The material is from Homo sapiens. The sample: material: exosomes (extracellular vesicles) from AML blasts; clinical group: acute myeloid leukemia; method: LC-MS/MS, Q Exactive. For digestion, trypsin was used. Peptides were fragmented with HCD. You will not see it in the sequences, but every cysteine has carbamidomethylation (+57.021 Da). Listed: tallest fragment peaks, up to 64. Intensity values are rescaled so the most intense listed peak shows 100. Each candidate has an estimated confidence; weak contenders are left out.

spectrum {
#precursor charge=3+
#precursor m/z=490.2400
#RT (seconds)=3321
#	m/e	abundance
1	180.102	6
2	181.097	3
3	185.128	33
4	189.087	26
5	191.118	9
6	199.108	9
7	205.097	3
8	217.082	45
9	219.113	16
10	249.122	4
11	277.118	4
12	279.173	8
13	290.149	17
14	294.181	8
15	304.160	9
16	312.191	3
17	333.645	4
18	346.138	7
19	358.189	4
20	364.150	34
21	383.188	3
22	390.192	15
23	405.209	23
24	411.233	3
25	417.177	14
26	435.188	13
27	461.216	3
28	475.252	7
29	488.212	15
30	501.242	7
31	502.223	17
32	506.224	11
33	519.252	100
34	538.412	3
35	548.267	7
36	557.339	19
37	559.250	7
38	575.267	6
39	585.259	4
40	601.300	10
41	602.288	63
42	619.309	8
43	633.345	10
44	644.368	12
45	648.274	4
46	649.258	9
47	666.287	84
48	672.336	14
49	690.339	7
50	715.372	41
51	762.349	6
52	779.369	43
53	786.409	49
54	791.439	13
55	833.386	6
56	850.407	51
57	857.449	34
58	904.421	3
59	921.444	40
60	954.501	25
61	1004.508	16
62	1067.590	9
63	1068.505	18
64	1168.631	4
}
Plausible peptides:
1. ALSEFAALM(+15.99)NTER 0.99
Calculated monoisotopic mass: 1467.7028 Da | Error: -3.1 ppm | Explained intensity: 81% | Cleavages seen: 9 of 12 | Protein: CD109 antigen (CD109, Q6YHK3) | Location: 1190-1202 | Precursor neutral mass: 1467.698 Da
Peak assignments: 185.128 b2 | 189.087 int SE-28 | 191.118 int FA-28 | 217.082 int SE | 219.113 int FA | 249.122 int EF-28 | 277.118 int EF | 290.149 int FAA | 304.160 y2 | 333.645 y5^2 | 346.138 int SEF-18 | 358.189 y6-64^2 | 364.150 int SEF | 383.188 b4-18 | 390.192 y6^2 | 405.209 y3 | 435.188 int SEFA | 501.242 y4-18 | 502.223 y4-17 | 519.252 y4 | 548.267 b5 | 601.300 b6-18 | 602.288 y5-64 | 619.309 b6 | 648.274 y5-18 | 649.258 y5-17 | 666.287 y5 | 672.336 b7-18 | 690.339 b7 | 715.372 y6-64 | 762.349 y6-17 | 779.369 y6 | 786.409 y7-64 | 833.386 y7-17 | 850.407 y7 | 857.449 y8-64 | 904.421 y8-17 | 921.444 y8 | 1004.508 y9-64 | 1068.505 y9